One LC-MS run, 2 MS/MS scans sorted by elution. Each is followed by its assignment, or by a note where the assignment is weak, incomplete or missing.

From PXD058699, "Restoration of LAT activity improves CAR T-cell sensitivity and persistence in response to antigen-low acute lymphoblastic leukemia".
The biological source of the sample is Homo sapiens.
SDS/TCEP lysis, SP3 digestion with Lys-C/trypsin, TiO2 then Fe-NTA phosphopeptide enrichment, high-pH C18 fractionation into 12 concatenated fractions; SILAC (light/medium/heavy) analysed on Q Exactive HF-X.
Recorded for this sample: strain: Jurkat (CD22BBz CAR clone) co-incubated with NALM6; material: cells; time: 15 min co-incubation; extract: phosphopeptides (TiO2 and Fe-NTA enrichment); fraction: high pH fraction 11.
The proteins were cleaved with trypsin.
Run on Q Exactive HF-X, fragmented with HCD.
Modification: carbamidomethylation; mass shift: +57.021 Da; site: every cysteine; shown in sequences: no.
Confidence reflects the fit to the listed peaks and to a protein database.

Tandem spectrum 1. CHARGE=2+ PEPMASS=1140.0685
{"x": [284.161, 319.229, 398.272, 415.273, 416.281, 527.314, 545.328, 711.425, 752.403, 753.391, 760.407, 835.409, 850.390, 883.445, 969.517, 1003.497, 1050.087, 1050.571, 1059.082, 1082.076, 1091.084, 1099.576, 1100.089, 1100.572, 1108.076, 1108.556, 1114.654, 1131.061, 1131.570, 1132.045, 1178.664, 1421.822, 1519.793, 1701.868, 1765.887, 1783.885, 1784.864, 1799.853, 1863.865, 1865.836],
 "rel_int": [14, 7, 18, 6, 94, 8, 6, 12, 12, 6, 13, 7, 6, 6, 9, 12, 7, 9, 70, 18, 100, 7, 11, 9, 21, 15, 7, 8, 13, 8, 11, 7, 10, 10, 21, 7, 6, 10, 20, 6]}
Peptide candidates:
1) ATAPQTQHVS(+79.97)PM(+15.99)R(+6.02)QVEPPAK(+4.03) - very likely, 90%
PTMs: phosphorylation on S10, oxidation on M12, a heavy SILAC label on R13 and a SILAC label on K20 | Calculated mass: 2278.1175 Da | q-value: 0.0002 | Measured neutral mass: 2278.122 Da
Fragment matches: 319.229 y3; 398.272 y4-H2O; 416.281 y4; 527.314 y5-H2O; 545.328 y5; 835.409 b8; 883.445 b16-H3PO4 2+; 969.517 y17-H3PO4 2+; 1003.497 b10-H3PO4; 1091.084 prec-H3PO4 2+; 1108.076 prec-CH4SO 2+; 1131.061 prec-H2O 2+; 1131.570 prec-H2O 2+ 13C; 1178.664 y10; 1765.887 b16-H3PO4; 1799.853 b16-CH4SO; 1863.865 b16

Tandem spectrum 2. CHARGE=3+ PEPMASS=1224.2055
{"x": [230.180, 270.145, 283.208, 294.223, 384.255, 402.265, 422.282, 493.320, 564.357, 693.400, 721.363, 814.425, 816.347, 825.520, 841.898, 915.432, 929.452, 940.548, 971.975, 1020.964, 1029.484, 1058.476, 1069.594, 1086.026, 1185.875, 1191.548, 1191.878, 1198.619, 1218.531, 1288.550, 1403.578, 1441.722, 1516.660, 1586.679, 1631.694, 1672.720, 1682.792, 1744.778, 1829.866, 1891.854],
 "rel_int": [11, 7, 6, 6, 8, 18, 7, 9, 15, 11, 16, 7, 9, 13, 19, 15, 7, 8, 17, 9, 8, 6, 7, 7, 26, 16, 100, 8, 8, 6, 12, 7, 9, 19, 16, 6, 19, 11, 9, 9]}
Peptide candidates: unknown
Measured neutral mass: 3669.595 Da